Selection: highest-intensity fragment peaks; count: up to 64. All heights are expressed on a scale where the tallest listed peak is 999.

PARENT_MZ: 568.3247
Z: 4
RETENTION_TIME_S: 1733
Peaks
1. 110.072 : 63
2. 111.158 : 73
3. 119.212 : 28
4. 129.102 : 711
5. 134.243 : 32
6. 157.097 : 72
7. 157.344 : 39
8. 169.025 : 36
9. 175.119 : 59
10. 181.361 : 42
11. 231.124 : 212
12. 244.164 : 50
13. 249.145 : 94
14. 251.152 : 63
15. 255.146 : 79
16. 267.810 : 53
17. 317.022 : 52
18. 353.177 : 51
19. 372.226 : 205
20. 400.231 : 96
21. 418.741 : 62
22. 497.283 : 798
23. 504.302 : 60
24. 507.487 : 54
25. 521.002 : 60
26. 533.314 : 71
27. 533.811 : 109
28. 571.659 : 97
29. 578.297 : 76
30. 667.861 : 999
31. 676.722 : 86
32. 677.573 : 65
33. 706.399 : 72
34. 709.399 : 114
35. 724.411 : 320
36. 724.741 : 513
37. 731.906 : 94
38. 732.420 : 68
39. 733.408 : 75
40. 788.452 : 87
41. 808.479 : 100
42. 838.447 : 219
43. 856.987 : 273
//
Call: VGSSVKHLKPGDRVAIEPGAPR
Confidence: 0.90
Theoretical neutral mass: 2269.2655 Da; Precursor error: +1.8 ppm; Matched intensity: 70%; Protein: Sorbitol dehydrogenase (SORD, Q00796); Location: 79-100; Species: Homo sapiens
Labelled peaks: 175.12 -> y1; 400.23 -> y4; 497.28 -> y5; 249.15 -> y5²⁺; 533.31 -> y10²⁺; 667.86 -> y13²⁺; 731.91 -> y14²⁺; 788.45 -> y15²⁺; 856.99 -> y16²⁺; 571.66 -> y16³⁺; 724.41 -> y21³⁺; 157.10 -> b2; 808.48 -> b8; 255.15 -> y2-NH3; 129.10 -> a2; 251.15 -> int(HL); 110.07 -> H immonium; 724.74 -> y21³⁺ iso1

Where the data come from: Sample source (organism): Homo sapiens. Protease used: trypsin. Fragmentation method: HCD.